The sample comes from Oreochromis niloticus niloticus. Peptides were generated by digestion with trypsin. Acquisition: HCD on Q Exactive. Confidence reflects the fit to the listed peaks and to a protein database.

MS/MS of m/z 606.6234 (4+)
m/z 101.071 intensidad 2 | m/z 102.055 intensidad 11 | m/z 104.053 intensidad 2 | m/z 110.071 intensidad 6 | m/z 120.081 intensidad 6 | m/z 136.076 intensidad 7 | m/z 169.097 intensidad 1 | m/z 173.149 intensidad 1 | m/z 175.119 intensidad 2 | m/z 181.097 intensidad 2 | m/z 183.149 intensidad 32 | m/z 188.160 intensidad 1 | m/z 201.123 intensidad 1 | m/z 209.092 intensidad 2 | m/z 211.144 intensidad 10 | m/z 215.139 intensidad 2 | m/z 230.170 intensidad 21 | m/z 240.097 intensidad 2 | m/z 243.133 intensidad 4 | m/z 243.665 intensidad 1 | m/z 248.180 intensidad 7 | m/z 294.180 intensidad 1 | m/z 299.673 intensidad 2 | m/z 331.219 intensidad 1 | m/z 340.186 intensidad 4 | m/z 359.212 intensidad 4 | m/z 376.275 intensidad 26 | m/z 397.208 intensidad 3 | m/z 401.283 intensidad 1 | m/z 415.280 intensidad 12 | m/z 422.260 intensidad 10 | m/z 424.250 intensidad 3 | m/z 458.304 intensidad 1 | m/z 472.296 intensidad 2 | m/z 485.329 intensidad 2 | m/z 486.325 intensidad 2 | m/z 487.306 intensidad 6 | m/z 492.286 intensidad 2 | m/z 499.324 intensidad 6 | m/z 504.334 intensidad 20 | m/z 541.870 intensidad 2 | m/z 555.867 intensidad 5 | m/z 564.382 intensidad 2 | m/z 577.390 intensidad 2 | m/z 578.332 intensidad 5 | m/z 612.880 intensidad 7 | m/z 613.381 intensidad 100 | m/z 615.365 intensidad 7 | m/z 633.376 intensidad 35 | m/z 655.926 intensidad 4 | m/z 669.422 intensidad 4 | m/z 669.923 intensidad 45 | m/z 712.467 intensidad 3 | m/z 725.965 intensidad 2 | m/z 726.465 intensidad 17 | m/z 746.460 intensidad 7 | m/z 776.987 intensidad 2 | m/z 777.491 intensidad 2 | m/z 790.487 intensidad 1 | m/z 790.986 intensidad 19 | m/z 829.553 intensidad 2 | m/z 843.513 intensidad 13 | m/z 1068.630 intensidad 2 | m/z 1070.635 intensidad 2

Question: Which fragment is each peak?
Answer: 101.071 imm(Q), 102.055 imm(E), 169.097 internal PA, 183.149 internal PI-CO, 211.144 internal PI, 215.139 internal LE-CO, 230.170 tag ion, 243.133 internal LE, 331.219 a(1), 340.186 internal LEP, 359.212 b(1), 376.275 y(1), 397.208 internal PALD, 415.280 b(3) 2+, 422.260 y(5) 2+, 472.296 b(2), 486.325 y(2)-H2O, 487.306 y(2)-NH3, 499.324 b(5) 2+, 504.334 y(2), 555.867 b(6) 2+, 613.381 b(7) 2+, 615.365 y(3)-H2O, 633.376 y(3), 669.923 b(8) 2+, 726.465 b(9) 2+, 746.460 y(4), 790.986 b(10) 2+, 829.553 b(3), 843.513 y(5)

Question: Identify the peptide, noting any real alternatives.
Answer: (tmt)-EIK(tmt)PALDLLEPIEQK(tmt)
Confidence: very high, 99%

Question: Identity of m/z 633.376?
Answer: The peak at m/z 633.376 is the ion y(3), which here means the last 3 residues (EQK), charge 1+.

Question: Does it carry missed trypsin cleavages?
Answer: Missed cleavages: none.

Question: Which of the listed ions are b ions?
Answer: b1, b2, b3, b5, b6, b7, b8, b9 and b10.

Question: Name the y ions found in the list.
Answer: y1, y2, y3, y4 and y5.